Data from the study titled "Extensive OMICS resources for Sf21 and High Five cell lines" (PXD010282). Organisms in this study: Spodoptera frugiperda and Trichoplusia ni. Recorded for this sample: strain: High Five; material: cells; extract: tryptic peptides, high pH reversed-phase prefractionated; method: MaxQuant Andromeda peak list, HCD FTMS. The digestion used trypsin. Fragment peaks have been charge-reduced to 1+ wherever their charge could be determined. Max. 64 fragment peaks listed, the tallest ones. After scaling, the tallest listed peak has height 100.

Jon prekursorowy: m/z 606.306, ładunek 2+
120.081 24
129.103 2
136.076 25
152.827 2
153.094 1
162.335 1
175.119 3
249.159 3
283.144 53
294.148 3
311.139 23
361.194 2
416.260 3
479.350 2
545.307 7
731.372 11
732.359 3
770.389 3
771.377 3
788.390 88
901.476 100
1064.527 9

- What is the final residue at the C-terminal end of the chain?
  Arginine, R.

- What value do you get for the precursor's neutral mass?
  With 1.00728 as the proton mass, (m/z − 1.00728) × 2 = 1210.597 Da.

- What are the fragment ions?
  y(1) (175.119) | y(3) (416.260) | y(4) (545.307) | y(6) (731.372) | y(7) (788.390) | y(8) (901.476) | y(9) (1064.527) | b(2) (311.139) | y(7)-H2O (770.389) | y(7)-NH3 (771.377) | a(2) (283.144) | imm. F (120.081) | imm. Y (136.076)

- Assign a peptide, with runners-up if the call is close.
  - FYLGGEEQLR (confidence 99%)

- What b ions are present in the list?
  b2.

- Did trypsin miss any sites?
  No.